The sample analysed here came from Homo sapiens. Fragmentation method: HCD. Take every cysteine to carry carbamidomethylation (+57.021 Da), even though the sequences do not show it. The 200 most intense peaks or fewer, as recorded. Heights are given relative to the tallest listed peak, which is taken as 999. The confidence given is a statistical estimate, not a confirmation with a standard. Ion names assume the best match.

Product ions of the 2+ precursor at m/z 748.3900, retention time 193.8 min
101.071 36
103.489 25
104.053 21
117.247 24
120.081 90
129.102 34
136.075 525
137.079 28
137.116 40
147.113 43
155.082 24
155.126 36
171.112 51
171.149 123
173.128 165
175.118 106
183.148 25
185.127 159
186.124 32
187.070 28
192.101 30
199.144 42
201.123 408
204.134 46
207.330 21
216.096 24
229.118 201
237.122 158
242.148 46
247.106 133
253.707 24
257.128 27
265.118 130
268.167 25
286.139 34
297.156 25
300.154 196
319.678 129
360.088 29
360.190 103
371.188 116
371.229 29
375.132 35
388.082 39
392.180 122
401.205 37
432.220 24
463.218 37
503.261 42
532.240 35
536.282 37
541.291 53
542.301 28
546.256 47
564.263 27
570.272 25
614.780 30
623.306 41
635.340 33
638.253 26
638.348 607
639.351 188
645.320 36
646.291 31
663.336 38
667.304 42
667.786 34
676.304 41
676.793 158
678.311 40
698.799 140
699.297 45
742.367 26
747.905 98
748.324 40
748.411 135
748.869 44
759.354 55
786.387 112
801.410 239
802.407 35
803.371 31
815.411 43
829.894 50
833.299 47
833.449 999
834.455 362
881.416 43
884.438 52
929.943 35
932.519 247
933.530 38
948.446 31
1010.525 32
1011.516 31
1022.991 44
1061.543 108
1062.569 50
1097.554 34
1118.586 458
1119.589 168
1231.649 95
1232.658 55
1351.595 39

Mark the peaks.
imm F	120.081
imm Y	136.075
imm Y M+1	137.079
int(IG)	171.112
int(IS-28)	173.128
y1	175.118
int(GE)	187.070
int(IS)	201.123
int(EV)	229.118
a2	237.122
b2-18	247.106
b2	265.118
int(GEV)	286.139
int(IGE)	300.154
b3-18	360.190
int(TIGE)	401.205
y4	536.282
b5-18	546.256
b5	564.263
y5	623.306
a6	635.340
b6-18	645.320
b6	663.336
b7-18	742.367
y7	833.449
y7 M+1	834.455
y8	932.519
y8 M+1	933.530
y9	1061.543
y10	1118.586
y10 M+1	1119.589
y11	1231.649
y11 M+1	1232.658

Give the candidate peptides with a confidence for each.
YTIGEVPISFVDR
Confidence: 0.99

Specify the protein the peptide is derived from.
Dolichol-phosphate mannosyltransferase subunit 1 (DPM1, O60762), residues 222 to 234.